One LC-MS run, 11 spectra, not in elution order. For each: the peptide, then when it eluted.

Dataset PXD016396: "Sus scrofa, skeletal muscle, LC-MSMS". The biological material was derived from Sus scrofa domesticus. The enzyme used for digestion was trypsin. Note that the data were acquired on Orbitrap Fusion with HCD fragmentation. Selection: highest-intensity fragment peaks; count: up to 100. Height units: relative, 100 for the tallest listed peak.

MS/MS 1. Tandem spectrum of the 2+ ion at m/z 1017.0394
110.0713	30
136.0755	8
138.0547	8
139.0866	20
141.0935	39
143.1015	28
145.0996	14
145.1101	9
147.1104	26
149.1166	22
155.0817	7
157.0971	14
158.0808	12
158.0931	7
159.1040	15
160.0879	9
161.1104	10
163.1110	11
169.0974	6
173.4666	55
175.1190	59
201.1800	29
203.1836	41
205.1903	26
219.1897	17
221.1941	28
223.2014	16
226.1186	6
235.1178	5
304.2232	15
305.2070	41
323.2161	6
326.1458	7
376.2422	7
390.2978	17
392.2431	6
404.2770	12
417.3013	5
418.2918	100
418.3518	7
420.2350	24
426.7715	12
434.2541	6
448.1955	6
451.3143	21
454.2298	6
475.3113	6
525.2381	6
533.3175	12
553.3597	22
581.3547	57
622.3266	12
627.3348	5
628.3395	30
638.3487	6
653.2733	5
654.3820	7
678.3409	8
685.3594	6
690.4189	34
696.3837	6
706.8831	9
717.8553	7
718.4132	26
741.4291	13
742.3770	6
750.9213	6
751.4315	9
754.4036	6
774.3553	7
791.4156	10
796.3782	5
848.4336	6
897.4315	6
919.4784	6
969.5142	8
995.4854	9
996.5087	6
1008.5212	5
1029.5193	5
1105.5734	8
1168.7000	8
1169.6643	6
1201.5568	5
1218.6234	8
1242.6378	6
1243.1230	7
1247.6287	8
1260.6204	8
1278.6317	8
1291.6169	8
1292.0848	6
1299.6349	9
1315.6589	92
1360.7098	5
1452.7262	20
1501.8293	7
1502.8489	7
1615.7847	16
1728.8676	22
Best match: (itraq8)-LYHPNNAQLGMAIMR
Confidence: very strong, 99%
Annotated peaks: 175.1190 -> y1; 678.3409 -> y6; 791.4156 -> y7; 919.4784 -> y8; 1218.6234 -> y11; 1315.6589 -> y12; 1452.7262 -> y13; 1615.7847 -> y14; 418.2918 -> b1; 581.3547 -> b2; 718.4132 -> b3; 1242.6378 -> b8; 706.8831 -> b10++; 158.0931 -> y1-NH3; 390.2978 -> a1; 553.3597 -> a2; 690.4189 -> a3; 1008.5212 -> parent-NH3++; 326.1458 -> internal-PNN; 525.2381 -> internal-PNNAQ; 110.0713 -> H immonium; 136.0755 -> Y immonium
tR = 49.4 min

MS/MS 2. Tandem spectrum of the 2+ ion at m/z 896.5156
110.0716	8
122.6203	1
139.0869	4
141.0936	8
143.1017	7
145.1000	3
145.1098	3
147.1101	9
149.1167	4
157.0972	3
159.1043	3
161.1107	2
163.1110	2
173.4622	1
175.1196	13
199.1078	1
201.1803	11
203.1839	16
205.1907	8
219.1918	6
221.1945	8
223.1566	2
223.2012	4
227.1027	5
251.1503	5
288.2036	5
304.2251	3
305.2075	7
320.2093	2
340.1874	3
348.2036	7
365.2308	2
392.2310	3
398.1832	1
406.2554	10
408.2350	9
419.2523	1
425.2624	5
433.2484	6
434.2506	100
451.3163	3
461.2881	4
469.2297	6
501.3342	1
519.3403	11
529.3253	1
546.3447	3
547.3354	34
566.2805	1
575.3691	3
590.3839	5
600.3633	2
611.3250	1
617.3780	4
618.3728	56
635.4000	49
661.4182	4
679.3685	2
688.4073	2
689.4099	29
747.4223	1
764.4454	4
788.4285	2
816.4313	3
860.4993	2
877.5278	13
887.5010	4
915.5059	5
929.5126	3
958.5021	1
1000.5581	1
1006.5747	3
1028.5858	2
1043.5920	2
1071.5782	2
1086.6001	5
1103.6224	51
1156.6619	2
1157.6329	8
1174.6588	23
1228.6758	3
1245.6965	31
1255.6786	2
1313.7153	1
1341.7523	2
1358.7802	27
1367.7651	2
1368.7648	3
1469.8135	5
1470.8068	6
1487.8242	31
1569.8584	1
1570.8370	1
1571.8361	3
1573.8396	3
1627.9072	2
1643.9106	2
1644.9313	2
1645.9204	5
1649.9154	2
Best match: (itraq8)-EIAAPELEPLHLR
Confidence: very strong, 99%
Annotated peaks: 175.1196 -> y1; 288.2036 -> y2; 425.2624 -> y3; 635.4000 -> y5; 764.4454 -> y6; 877.5278 -> y7; 1006.5747 -> y8; 1103.6224 -> y9; 1174.6588 -> y10; 1245.6965 -> y11; 1358.7802 -> y12; 434.2506 -> b1; 547.3354 -> b2; 618.3728 -> b3; 689.4099 -> b4; 915.5059 -> b6; 1028.5858 -> b7; 1157.6329 -> b8; 1367.7651 -> b10; 408.2350 -> y3-NH3; 747.4223 -> y6-NH3; 860.4993 -> y7-NH3; 1086.6001 -> y9-NH3; 1156.6619 -> y10-H2O; 1228.6758 -> y11-NH3; 1341.7523 -> y12-NH3; 529.3253 -> b2-H2O; 600.3633 -> b3-H2O; 406.2554 -> a1; 519.3403 -> a2; 590.3839 -> a3; 661.4182 -> a4; 887.5010 -> parent-H2O++; 199.1078 -> internal-PE-CO; 223.1566 -> internal-LH-CO; 227.1027 -> internal-PE; 251.1503 -> internal-LH; 340.1874 -> internal-PEL; 348.2036 -> internal-PLH; 461.2881 -> internal-PLHL; 469.2297 -> internal-PELE; 566.2805 -> internal-PELEP; 679.3685 -> internal-PELEPL; 110.0716 -> H immonium; 1368.7648 -> b10 isotope
tR = 53.0 min

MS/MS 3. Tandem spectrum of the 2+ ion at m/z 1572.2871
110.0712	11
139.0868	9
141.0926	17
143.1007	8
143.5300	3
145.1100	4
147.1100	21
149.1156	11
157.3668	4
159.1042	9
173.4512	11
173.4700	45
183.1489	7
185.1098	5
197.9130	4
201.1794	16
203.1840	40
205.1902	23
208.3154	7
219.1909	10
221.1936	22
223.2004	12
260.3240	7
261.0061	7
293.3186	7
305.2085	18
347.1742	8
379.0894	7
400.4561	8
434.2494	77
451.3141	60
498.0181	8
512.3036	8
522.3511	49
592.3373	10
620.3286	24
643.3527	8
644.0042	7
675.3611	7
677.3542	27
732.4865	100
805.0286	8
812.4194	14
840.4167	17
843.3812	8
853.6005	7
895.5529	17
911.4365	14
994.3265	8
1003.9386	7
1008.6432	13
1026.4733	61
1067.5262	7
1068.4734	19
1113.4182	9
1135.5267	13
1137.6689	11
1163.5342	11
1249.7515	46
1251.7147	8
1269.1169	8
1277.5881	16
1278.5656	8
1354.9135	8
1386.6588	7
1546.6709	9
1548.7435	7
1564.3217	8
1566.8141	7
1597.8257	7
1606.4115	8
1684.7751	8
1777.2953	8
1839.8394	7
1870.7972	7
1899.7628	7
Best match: (itraq8)-EWGYADHNGPDHWHELYPIAK(itraq8)
Confidence: very strong, 99%
Annotated peaks: 451.3141 -> y1; 522.3511 -> y2; 732.4865 -> y4; 895.5529 -> y5; 1008.6432 -> y6; 1137.6689 -> y7; 434.2494 -> b1; 620.3286 -> b2; 677.3542 -> b3; 840.4167 -> b4; 911.4365 -> b5; 1026.4733 -> b6; 1163.5342 -> b7; 1277.5881 -> b8; 1546.6709 -> b11; 1003.9386 -> b14++; 1068.4734 -> b15++; 592.3373 -> a2; 812.4194 -> a4; 110.0712 -> H immonium; 305.2085 -> whole tag
tR = 51.5 min

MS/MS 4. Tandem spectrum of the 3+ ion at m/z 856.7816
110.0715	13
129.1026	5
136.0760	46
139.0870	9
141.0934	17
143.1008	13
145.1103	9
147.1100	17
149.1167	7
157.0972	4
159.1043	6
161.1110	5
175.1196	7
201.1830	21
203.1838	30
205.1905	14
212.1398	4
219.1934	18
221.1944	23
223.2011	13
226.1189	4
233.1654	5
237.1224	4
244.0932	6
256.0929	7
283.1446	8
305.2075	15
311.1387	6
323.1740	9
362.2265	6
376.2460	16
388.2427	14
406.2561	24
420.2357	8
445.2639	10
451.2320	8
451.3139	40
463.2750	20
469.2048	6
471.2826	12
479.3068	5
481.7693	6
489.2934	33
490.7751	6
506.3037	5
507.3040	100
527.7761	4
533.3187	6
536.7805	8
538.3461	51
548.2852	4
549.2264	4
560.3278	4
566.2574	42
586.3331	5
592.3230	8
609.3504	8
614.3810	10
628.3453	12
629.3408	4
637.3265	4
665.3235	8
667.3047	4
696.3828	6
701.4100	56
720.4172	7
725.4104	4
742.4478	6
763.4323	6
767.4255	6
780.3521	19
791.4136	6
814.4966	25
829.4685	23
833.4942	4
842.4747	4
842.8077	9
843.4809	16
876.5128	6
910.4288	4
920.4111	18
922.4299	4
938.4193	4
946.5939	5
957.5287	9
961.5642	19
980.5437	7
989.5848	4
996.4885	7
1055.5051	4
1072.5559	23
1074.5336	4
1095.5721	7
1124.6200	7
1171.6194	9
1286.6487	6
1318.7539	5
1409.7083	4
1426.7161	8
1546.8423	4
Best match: (itraq8)-TTPPQQDVDGTYFLYSK(itraq8)
Confidence: very strong, 99%
Annotated peaks: 451.3139 -> y1; 538.3461 -> y2; 814.4966 -> y4; 961.5642 -> y5; 1124.6200 -> y6; 406.2561 -> b1; 507.3040 -> b2; 701.4100 -> b4; 829.4685 -> b5; 957.5287 -> b6; 1072.5559 -> b7; 1171.6194 -> b8; 1286.6487 -> b9; 489.2934 -> b2-H2O; 1426.7161 -> b11-H2O; 479.3068 -> a2; 469.2048 -> internal-PQQD; 566.2574 -> internal-PPQQD; 665.3235 -> internal-PPQQDV; 136.0760 -> Y immonium
tR = 55.4 min

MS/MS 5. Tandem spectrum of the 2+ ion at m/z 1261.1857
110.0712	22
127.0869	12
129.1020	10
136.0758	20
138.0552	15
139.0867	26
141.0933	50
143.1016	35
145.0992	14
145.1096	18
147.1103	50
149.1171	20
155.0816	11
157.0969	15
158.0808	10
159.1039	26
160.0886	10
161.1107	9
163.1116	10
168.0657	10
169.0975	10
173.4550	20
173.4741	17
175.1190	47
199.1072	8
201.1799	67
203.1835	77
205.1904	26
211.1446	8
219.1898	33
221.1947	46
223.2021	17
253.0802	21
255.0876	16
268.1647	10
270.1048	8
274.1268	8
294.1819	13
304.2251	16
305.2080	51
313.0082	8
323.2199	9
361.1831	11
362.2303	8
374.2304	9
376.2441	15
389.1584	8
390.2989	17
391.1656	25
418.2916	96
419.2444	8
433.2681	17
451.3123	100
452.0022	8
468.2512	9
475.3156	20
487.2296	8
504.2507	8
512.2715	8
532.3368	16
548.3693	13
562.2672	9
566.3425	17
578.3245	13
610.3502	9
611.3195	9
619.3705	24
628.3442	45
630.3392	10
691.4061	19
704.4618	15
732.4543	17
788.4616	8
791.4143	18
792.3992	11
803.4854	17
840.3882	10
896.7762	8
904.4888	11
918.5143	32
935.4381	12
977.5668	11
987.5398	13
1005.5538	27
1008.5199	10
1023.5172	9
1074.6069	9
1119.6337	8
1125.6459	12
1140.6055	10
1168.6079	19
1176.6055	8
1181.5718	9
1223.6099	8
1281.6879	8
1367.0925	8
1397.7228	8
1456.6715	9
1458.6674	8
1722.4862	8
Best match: (itraq8)-LGGSLADSYLDEGFLLDK(itraq8)
Confidence: very strong, 99%
Annotated peaks: 451.3123 -> y1; 566.3425 -> y2; 1125.6459 -> y7; 418.2916 -> b1; 475.3156 -> b2; 532.3368 -> b3; 619.3705 -> b4; 732.4543 -> b5; 803.4854 -> b6; 918.5143 -> b7; 1005.5538 -> b8; 1168.6079 -> b9; 1281.6879 -> b10; 987.5398 -> b8-H2O; 390.2989 -> a1; 704.4618 -> a5; 136.0758 -> Y immonium
tR = 66.6 min

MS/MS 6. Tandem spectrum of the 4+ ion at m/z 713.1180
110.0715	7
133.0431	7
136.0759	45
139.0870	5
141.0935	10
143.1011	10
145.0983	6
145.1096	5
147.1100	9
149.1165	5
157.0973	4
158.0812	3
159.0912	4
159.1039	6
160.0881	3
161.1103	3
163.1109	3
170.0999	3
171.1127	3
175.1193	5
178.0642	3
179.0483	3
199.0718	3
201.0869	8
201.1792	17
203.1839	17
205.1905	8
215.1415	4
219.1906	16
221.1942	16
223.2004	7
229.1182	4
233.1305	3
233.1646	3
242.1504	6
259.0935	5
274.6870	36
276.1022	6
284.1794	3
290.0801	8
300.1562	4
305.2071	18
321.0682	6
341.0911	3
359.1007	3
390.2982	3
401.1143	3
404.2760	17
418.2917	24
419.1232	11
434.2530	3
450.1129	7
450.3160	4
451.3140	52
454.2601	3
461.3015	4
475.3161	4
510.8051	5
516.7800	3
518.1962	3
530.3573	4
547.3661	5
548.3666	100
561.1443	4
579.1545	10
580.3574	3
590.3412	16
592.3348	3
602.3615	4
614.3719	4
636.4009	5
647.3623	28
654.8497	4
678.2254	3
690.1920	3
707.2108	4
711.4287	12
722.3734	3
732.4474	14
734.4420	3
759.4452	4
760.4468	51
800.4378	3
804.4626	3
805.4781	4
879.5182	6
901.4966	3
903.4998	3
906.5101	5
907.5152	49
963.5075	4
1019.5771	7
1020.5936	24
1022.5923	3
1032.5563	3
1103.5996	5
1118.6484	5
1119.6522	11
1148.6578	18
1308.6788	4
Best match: (itraq8)-LGDGLFLQC(cam)C(cam)EEVAELYPK(itraq8)
Confidence: very strong, 99%
Annotated peaks: 451.3140 -> y1; 548.3666 -> y2; 274.6870 -> y2++; 711.4287 -> y3; 418.2917 -> b1; 475.3161 -> b2; 590.3412 -> b3; 647.3623 -> b4; 760.4468 -> b5; 907.5152 -> b6; 1020.5936 -> b7; 1148.6578 -> b8; 1308.6788 -> b9; 530.3573 -> y2-H2O; 390.2982 -> a1; 732.4474 -> a5; 879.5182 -> a6; 171.1127 -> internal-GL; 201.0869 -> internal-AE; 229.1182 -> internal-EV; 242.1504 -> internal-LQ; 290.0801 -> internal-C(cam)E; 321.0682 -> internal-C(cam)C(cam); 419.1232 -> internal-C(cam)EE; 133.0431 -> C(cam) immonium; 136.0759 -> Y immonium
tR = 66.0 min

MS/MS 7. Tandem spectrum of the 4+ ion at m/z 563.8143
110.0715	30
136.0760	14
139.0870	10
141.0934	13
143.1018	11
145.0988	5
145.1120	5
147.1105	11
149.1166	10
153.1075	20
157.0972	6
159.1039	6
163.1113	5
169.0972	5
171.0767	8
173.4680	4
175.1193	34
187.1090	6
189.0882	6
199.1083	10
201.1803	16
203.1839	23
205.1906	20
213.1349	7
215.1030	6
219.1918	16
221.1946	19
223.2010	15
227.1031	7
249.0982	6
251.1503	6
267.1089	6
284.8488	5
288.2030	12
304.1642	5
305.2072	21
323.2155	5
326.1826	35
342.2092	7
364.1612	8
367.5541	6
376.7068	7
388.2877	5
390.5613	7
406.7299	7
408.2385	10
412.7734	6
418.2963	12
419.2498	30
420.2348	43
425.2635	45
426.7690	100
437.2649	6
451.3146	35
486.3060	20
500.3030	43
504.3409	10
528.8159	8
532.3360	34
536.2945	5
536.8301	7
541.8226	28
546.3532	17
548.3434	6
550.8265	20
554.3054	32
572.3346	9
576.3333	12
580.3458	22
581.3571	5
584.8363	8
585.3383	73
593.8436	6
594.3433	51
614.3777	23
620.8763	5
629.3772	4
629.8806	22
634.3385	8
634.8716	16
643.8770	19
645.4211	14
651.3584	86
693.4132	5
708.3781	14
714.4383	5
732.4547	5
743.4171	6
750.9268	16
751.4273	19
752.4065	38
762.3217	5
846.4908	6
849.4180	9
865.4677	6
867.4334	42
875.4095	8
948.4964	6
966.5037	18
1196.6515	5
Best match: (itraq8)-DK(itraq8)FTSVVDTPEHLR
Confidence: very strong, 99%
Annotated peaks: 175.1193 -> y1; 288.2030 -> y2; 425.2635 -> y3; 213.1349 -> y3++; 554.3054 -> y4; 651.3584 -> y5; 326.1826 -> y5++; 752.4065 -> y6; 376.7068 -> y6++; 867.4334 -> y7; 966.5037 -> y8; 420.2348 -> b1; 426.7690 -> b2++; 500.3030 -> b3++; 550.8265 -> b4++; 594.3433 -> b5++; 643.8770 -> b6++; 693.4132 -> b7++; 750.9268 -> b8++; 408.2385 -> y3-NH3; 536.2945 -> y4-H2O; 634.3385 -> y5-NH3; 849.4180 -> y7-H2O; 948.4964 -> y8-H2O; 541.8226 -> b4-H2O++; 585.3383 -> b5-H2O++; 634.8716 -> b6-H2O++; 751.4273 -> parent+++; 169.0972 -> internal-SV-H2O; 171.0767 -> internal-TS-H2O; 187.1090 -> internal-SV; 189.0882 -> internal-TS; 199.1083 -> internal-TP; 215.1030 -> internal-VD; 227.1031 -> internal-PE; 249.0982 -> internal-EH-H2O; 251.1503 -> internal-HL; 267.1089 -> internal-EH; 364.1612 -> internal-PEH; 110.0715 -> H immonium
tR = 42.5 min

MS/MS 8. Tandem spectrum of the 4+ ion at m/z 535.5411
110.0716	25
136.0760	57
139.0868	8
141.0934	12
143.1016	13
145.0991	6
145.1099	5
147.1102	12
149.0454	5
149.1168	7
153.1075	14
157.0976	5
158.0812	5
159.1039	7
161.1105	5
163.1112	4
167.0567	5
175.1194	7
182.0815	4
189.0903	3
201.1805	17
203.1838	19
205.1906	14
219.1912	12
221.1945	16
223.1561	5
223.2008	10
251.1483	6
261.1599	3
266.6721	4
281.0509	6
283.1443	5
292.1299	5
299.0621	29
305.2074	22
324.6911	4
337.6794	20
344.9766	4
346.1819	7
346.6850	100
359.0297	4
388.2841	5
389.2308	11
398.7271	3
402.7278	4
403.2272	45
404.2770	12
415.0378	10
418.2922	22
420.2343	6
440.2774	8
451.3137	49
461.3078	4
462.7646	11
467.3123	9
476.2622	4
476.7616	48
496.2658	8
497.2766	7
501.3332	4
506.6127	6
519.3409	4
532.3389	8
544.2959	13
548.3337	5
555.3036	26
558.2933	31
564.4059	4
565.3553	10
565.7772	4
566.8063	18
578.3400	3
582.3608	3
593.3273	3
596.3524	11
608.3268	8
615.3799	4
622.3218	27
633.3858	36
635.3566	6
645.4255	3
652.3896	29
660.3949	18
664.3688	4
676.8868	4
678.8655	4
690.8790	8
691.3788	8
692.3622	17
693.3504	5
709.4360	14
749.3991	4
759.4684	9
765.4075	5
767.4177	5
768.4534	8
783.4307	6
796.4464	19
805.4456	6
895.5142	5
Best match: (itraq8)-SYHIFYQIMSNK(itraq8)
Confidence: very strong, 99%
Annotated peaks: 451.3137 -> y1; 565.3553 -> y2; 652.3896 -> y3; 783.4307 -> y4; 555.3036 -> b2; 692.3622 -> b3; 346.6850 -> b3++; 805.4456 -> b4; 403.2272 -> b4++; 476.7616 -> b5++; 558.2933 -> b6++; 622.3218 -> b7++; 678.8655 -> b8++; 548.3337 -> y2-NH3; 635.3566 -> y3-NH3; 337.6794 -> b3-H2O++; 664.3688 -> a3; 223.1561 -> internal-HI-CO; 251.1483 -> internal-HI; 261.1599 -> internal-IF; 292.1299 -> internal-YQ; 110.0716 -> H immonium; 136.0760 -> Y immonium
tR = 47.9 min

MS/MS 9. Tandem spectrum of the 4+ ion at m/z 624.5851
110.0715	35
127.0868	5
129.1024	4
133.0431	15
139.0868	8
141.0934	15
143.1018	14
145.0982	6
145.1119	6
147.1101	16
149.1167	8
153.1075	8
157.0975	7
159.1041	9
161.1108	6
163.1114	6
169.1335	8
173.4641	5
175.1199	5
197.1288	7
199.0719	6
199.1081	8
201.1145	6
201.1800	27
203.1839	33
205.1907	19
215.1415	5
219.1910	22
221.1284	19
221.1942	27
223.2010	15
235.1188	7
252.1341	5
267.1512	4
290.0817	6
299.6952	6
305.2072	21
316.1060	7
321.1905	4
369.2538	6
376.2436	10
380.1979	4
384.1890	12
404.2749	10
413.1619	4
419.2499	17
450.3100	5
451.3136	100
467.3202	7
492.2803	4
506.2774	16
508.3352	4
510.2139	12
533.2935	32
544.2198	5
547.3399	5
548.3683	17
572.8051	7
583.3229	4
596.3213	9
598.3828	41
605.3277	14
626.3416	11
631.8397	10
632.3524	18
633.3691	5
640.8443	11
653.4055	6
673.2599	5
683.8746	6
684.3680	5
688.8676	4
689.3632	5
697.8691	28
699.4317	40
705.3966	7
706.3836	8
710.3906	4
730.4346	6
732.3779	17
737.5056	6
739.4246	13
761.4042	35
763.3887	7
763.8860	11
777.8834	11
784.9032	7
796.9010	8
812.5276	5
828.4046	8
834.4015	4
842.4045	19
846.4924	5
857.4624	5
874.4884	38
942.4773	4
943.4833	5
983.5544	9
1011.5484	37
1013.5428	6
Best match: (itraq8)-NNVEIHPTANC(cam)EITFK(itraq8)
Confidence: very strong, 99%
Annotated peaks: 451.3136 -> y1; 598.3828 -> y2; 299.6952 -> y2++; 699.4317 -> y3; 419.2499 -> b1; 533.2935 -> b2; 761.4042 -> b4; 874.4884 -> b5; 1011.5484 -> b6; 506.2774 -> b6++; 605.3277 -> b8++; 640.8443 -> b9++; 697.8691 -> b10++; 777.8834 -> b11++; 842.4045 -> b12++; 857.4624 -> b5-NH3; 596.3213 -> b8-H2O++; 631.8397 -> b9-H2O++; 688.8676 -> b10-H2O++; 846.4924 -> a5; 983.5544 -> a6; 199.1081 -> internal-PT; 235.1188 -> internal-HP; 290.0817 -> internal-C(cam)E; 673.2599 -> internal-PTANC(cam)E; 110.0715 -> H immonium; 133.0431 -> C(cam) immonium; 689.3632 -> b10-H2O++ isotope
tR = 43.5 min

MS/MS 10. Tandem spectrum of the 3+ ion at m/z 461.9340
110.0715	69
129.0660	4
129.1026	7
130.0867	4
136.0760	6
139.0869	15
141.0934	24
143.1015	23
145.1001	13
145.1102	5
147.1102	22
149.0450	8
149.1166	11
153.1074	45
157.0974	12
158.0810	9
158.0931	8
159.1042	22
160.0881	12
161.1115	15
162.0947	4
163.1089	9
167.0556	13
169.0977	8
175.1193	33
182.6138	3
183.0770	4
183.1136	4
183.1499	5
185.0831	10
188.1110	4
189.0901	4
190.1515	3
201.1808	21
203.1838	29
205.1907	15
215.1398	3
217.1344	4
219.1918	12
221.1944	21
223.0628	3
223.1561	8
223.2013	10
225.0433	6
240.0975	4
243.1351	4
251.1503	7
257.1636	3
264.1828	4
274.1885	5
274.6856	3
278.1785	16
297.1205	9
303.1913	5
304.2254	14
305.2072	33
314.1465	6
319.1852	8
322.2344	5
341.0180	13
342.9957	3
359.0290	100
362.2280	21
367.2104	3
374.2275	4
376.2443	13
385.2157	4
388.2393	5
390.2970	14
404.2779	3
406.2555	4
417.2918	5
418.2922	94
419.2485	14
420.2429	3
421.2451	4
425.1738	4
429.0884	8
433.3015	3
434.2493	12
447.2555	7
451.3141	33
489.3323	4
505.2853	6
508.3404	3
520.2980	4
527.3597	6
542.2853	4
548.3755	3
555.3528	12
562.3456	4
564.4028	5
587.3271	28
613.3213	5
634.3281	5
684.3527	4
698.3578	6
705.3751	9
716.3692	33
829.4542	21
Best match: (itraq8)-LHLEGQQVR
Confidence: very strong, 99%
Annotated peaks: 175.1193 -> y1; 274.1885 -> y2; 587.3271 -> y5; 716.3692 -> y6; 829.4542 -> y7; 418.2922 -> b1; 555.3528 -> b2; 278.1785 -> b2++; 158.0931 -> y1-NH3; 257.1636 -> y2-NH3; 385.2157 -> y3-NH3; 698.3578 -> y6-H2O; 390.2970 -> a1; 527.3597 -> a2; 314.1465 -> internal-GQQ; 110.0715 -> H immonium
tR = 25.9 min

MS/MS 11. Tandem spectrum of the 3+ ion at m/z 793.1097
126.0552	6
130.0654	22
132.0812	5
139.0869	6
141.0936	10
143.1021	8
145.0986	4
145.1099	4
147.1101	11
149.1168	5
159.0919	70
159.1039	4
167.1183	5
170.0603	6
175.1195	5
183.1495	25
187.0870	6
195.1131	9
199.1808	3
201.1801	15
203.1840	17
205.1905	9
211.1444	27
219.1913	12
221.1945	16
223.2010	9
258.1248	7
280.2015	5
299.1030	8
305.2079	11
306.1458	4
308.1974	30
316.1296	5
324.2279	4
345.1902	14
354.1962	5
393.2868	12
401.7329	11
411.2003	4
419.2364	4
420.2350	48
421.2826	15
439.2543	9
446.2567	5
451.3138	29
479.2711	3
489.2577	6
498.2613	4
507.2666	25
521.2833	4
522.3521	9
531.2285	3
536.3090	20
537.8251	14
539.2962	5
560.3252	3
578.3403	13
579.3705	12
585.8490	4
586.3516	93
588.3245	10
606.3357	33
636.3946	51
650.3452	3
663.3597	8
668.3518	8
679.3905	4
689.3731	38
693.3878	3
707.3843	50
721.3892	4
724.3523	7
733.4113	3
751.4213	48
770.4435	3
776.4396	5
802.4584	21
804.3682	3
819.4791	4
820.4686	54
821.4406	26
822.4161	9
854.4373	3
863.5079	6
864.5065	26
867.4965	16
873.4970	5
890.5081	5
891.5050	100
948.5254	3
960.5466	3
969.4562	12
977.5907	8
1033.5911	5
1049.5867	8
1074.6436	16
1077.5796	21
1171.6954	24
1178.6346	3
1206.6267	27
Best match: (itraq8)-DSVTLAWEPPLIDGGAK(itraq8)
Confidence: very strong, 99%
Annotated peaks: 451.3138 -> y1; 522.3521 -> y2; 579.3705 -> y3; 636.3946 -> y4; 751.4213 -> y5; 864.5065 -> y6; 977.5907 -> y7; 1074.6436 -> y8; 537.8251 -> y8++; 1171.6954 -> y9; 586.3516 -> y9++; 420.2350 -> b1; 507.2666 -> b2; 606.3357 -> b3; 707.3843 -> b4; 820.4686 -> b5; 891.5050 -> b6; 1077.5796 -> b7; 1206.6267 -> b8; 733.4113 -> y5-H2O; 489.2577 -> b2-H2O; 588.3245 -> b3-H2O; 689.3731 -> b4-H2O; 802.4584 -> b5-H2O; 873.4970 -> b6-H2O; 479.2711 -> a2; 578.3403 -> a3; 679.3905 -> a4; 863.5079 -> a6; 1049.5867 -> a7; 1178.6346 -> a8; 167.1183 -> internal-PP-CO; 183.1495 -> internal-PL-CO; 195.1131 -> internal-PP; 211.1444 -> internal-PL; 258.1248 -> internal-AW; 308.1974 -> internal-PPL; 316.1296 -> internal-WE; 324.2279 -> internal-PLI; 439.2543 -> internal-PLID; 536.3090 -> internal-PPLID; 159.0919 -> W immonium
tR = 63.0 min